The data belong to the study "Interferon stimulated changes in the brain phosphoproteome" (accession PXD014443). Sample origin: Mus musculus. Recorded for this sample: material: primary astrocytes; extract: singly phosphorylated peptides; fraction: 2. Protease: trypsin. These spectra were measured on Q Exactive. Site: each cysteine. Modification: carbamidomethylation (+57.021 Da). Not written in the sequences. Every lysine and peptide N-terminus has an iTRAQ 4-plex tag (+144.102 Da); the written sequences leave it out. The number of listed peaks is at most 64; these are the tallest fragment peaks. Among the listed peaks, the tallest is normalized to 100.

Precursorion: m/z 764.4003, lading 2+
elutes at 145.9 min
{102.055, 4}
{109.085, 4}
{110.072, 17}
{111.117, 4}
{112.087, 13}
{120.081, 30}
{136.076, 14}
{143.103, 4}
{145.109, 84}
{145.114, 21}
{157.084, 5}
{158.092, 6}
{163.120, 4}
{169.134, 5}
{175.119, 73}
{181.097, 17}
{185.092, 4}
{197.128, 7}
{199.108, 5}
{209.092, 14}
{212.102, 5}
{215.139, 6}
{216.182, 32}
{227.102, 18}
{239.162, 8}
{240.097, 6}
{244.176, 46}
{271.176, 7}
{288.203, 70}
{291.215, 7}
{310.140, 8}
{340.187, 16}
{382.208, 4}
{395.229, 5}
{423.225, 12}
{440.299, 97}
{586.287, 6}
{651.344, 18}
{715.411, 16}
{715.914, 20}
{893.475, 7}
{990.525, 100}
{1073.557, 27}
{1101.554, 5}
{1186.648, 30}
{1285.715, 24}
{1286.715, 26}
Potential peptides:
1. VLT[+79.9663]PELYAELR - 99%
Chemical formula: C64[13C]3H111N15[15N]O22P
Calculated monoisotopic mass: 1526.7867 Da
Mass error: -0.5 ppm
Organism: Mus musculus
Fragment matches:
102.055 → E immonium
112.087 → R-NH3 immonium
136.076 → Y immonium
145.109 → cleaved tag
158.092 → y1-NH3
175.119 → y1
199.108 → PE-CO internal
209.092 → PE-H2O internal
216.182 → a1
227.102 → PE internal
244.176 → b1
271.176 → y2-NH3
288.203 → y2
340.187 → PEL internal
440.299 → b3-H3PO4
651.344 → y5
715.411 → precursor-H3PO4^2
715.914 → precursor-H3PO4^2 isotope
893.475 → y7
990.525 → y8
1073.557 → y9-H3PO4
1186.648 → y10-H3PO4